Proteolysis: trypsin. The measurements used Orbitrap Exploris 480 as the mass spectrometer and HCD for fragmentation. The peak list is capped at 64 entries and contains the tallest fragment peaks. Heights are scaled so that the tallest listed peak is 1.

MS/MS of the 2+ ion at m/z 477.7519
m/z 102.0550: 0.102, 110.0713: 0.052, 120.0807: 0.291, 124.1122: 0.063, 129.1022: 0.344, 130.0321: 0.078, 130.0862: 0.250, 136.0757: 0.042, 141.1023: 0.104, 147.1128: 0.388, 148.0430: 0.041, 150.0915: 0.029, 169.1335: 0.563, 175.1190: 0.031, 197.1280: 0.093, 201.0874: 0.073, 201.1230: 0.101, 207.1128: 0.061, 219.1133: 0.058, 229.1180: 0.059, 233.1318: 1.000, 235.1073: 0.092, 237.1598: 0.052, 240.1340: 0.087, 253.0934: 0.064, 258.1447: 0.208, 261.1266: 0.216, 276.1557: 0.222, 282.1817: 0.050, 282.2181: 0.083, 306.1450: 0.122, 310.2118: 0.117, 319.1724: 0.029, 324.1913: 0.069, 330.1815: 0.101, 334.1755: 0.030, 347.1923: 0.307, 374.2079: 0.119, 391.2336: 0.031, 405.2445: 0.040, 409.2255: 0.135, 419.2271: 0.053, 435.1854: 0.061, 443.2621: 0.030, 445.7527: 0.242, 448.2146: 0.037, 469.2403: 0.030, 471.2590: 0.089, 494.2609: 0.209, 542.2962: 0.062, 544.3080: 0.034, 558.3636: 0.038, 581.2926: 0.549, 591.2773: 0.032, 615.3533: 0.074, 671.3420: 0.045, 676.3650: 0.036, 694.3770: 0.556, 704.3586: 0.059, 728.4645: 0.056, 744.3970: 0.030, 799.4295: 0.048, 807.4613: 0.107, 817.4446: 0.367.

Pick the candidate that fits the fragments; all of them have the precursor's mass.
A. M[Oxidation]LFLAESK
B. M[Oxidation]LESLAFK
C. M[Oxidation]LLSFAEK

Best fit: C
Count of matched b and y ions: 4 for A, 4 for B and 9 for C.

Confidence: confident, 99%
Interpreted peaks: Imm-E (102.0550) | Imm-F (120.0807) | y1-H2O (129.1022) | y1-NH3 (130.0862) | y1 (147.1128) | b2-CH4SO (197.1280) | AE internal (201.0874) | LS internal (201.1230) | SF-CO internal (207.1128) | FA internal (219.1133) | a2 (233.1318) | SF internal (235.1073) | y2-H2O (258.1447) | b2 (261.1266) | y2 (276.1557) | SFA internal (306.1450) | b3-CH4SO (310.2118) | y3 (347.1923) | b3 (374.2079) | LSFA internal (419.2271) | SFAE internal (435.1854) | prec-CH4SO²⁺ (445.7527) | prec-NH3²⁺ (469.2403) | y4 (494.2609) | y5 (581.2926) | b6-CH4SO (615.3533) | y6-H2O (676.3650) | y6 (694.3770) | b7-CH4SO (744.3970) | y7 (807.4613)